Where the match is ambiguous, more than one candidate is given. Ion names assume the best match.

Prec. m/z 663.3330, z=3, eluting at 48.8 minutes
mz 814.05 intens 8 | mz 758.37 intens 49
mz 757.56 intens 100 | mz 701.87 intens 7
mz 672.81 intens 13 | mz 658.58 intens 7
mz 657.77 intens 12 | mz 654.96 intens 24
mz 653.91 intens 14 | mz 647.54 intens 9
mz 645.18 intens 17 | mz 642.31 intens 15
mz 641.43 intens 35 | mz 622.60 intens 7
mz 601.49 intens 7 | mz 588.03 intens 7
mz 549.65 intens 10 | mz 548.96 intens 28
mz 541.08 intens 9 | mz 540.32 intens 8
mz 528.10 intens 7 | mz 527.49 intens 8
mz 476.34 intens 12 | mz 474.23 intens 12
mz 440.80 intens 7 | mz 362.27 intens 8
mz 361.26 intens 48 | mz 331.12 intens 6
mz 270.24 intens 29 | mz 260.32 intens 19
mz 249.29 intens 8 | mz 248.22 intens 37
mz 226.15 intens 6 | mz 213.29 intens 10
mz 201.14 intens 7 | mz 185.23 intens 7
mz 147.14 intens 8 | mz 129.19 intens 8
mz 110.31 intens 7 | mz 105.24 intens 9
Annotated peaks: no ion series assigned
Best hit: none found

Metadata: Organisms in this study: Homo sapiens and Mus musculus. enzyme=trypsin. Data were collected with HCD fragmentation on Orbitrap Fusion Lumos. Fragment m/z values are accurate only to about 0.5.